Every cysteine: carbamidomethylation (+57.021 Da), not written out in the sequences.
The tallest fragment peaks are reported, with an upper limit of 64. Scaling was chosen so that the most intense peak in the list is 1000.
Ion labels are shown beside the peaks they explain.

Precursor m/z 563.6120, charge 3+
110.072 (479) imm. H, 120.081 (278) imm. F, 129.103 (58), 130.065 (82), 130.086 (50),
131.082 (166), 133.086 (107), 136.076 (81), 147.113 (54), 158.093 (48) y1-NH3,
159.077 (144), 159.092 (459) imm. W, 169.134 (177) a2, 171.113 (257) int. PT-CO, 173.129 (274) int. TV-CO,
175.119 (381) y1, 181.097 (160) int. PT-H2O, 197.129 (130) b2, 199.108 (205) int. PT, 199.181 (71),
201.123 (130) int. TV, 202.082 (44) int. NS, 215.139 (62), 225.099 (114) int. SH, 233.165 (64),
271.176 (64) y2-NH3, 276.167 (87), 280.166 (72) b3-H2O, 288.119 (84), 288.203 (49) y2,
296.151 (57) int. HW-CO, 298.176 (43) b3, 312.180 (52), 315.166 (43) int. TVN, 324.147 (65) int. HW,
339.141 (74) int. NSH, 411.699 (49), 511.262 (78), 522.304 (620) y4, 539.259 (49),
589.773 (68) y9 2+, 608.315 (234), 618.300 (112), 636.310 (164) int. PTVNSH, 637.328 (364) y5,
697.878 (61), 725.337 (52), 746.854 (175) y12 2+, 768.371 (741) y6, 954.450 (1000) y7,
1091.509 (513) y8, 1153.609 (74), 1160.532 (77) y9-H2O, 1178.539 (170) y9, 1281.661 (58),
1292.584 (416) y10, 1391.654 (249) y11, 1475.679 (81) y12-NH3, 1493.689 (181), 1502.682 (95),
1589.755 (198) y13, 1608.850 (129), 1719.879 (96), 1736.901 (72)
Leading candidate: VPTVNSHWMDSFIR
Estimated confidence: 0.99
Other contenders: n/a
Modifications: none
Chemical formula: C76H113N21O21S
Calculated monoisotopic mass: 1687.8141 Da
Explained intensity: 77%
Cleavages seen: 12 of 13
Observed mass: 1687.814 Da

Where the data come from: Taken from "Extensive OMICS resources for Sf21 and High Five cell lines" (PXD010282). Species listed for the study: Spodoptera frugiperda and Trichoplusia ni. Conditions of this sample: strain: Sf21; material: cells; extract: tryptic peptides, high pH reversed-phase prefractionated; method: MaxQuant Andromeda peak list, HCD FTMS. Protease for the digest: trypsin. Fragments with a clear isotope pattern were recalculated as singly charged ions.